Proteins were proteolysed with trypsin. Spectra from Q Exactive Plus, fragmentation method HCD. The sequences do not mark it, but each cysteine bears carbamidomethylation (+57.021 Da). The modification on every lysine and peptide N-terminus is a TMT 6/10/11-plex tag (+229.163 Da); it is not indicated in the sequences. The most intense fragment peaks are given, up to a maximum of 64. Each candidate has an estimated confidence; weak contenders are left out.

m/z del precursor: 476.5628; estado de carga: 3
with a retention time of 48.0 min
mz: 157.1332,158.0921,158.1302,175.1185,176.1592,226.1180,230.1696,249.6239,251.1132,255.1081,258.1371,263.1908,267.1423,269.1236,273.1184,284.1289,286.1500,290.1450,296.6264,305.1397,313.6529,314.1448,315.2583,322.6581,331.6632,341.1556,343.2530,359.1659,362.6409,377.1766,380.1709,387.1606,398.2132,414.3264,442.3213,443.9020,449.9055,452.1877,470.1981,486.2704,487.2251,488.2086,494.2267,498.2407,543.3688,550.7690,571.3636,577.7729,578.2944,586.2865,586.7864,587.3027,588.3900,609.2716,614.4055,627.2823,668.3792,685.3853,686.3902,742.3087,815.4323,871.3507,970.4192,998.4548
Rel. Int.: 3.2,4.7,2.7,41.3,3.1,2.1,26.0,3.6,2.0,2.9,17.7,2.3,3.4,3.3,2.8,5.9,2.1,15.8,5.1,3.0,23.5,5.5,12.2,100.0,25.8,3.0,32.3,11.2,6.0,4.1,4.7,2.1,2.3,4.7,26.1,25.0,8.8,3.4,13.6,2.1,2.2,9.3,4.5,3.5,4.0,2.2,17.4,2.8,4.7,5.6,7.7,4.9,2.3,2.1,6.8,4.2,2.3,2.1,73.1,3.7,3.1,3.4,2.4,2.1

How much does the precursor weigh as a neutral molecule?
The calculation (m/z − 1.00728) × 3 returns 1426.667 Da.

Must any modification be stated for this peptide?
Yes, it carries phosphorylation on S7.

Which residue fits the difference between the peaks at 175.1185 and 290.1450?
For a gap of 115.0265, the match is aspartate (D), with residue mass 115.0269.

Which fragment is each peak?
158.0921: y1-NH3, 175.1185: y1, 230.1696: tag ion, 258.1371: y4-H3PO4^2, 273.1184: y2-NH3, 286.1500: int ER, 290.1450: y2, 315.2583: a1, 322.6581: y5-H3PO4^2, 343.2530: b1, 359.1659: y3-H3PO4, 362.6409: y5-H2O^2, 380.1709: y6-H3PO4^2, 414.3264: a2, 442.3213: b2, 443.9020: parent-H3PO4^3, 486.2704: b6^2, 494.2267: y8-H3PO4^2, 543.3688: a3, 571.3636: b3, 578.2944: b8-H3PO4^2, 627.2823: b8^2, 668.3792: b4-H2O, 686.3902: b4, 815.4323: b5

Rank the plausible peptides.
LVEDERS[+79.9663]DR (confidence 0.99)

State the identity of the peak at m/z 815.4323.
Ion b5 is the peak at m/z 815.4323: the first 5 residues (LVEDE), charge 1+.

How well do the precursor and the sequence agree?
The expected m/z is 476.5625, making the error +0.7 ppm.

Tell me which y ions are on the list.
y1 and y2.